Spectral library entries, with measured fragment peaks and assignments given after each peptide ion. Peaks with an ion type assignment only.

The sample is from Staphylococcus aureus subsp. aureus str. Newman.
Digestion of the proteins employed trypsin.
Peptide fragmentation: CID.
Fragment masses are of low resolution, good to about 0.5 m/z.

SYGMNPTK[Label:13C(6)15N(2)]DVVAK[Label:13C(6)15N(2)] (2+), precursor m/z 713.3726
	226.19		8 "y2"
	308.09		20 "b3"
	424.31		16 "y4"
	553.26		8 "b5"
	588.37		55 "y11^2+"
	675.35		11 "y6"
	704.08		57 "prec-H2O^2+"
	776.56		11 "y7"
	873.57		100 "y8"
	987.64		38 "y9"
	1002.54		38 "b9"
	1101.51		25 "b10"
	1175.81		17 "y11"
	1200.63		38 "b11"
	1201.66		10 "b11 isotope"
	1271.72		23 "b12"
How sure: 99%

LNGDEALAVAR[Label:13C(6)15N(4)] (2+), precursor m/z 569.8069
	228.08		4 "b2"
	256.16		5 "y2"
	355.26		5 "y3"
	426.36		11 "y4"
	529.23		3 "b5"
	539.48		9 "y5"
	560.54		100 "prec-H2O^2+"
	583.27		3 "b6-NH3"
	610.48		9 "y6"
	695.52		3 "b7-H2O"
	696.44		4 "b7-NH3"
	739.69		13 "y7"
	767.51		3 "b8-NH3"
	854.64		3 "y8"
	866.52		3 "b9-NH3"
	883.49		4 "b9"
	911.55		16 "y9"
How sure: 99%

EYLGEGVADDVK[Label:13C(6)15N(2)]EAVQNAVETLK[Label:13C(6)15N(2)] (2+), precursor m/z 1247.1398
	498.37		14 "y4"
	597.36		8 "y5"
	631.36		8 "b6-H2O"
	668.51		13 "y6"
	730.38		22 "b7-H2O"
	748.35		12 "b7"
	782.51		19 "y7"
	801.36		12 "b8-H2O"
	873.72		10 "y16^2+"
	892.60		11 "y8-H2O"
	893.54		20 "y8-NH3"
	894.54		8 "y8-NH3 isotope"
	910.62		27 "y8"
	951.76		65 "y18^2+"
	992.72		8 "y9-NH3"
	1009.65		27 "y9"
	1016.37		9 "y19^2+"
	1035.77		13 "y20-H2O^2+"
	1044.68		55 "y20^2+"
	1049.54		16 "b10"
	1080.71		44 "y10"
	1081.67		13 "y10 isotope"
	1101.35		45 "y21^2+"
	1130.64		14 "b11-H2O"
	1148.60		10 "b11"
	1182.92		22 "y22^2+"
	1191.73		8 "y11-H2O"
	1192.77		9 "y11-NH3"
	1209.74		54 "y11"
	1210.71		19 "y11 isotope"
	1345.87		55 "y12"
	1346.80		26 "y12 isotope"
	1444.92		100 "y13"
	1445.93		46 "y13 isotope"
	1466.78		7 "b14-H2O"
	1484.79		13 "b14"
	1559.92		49 "y14"
	1560.89		26 "y14 isotope"
	1583.82		23 "b15"
	1584.91		13 "b15 isotope"
	1675.04		35 "y15"
	1676.14		14 "y15 isotope"
	1711.92		10 "b16"
	1728.00		8 "y16-H2O"
	1746.00		60 "y16"
	1746.99		31 "y16 isotope"
	1845.15		7 "y17"
	1902.18		14 "y18"
	1903.15		9 "y18 isotope"
	1996.14		9 "b19"
	1997.05		10 "b19 isotope"
How sure: 99%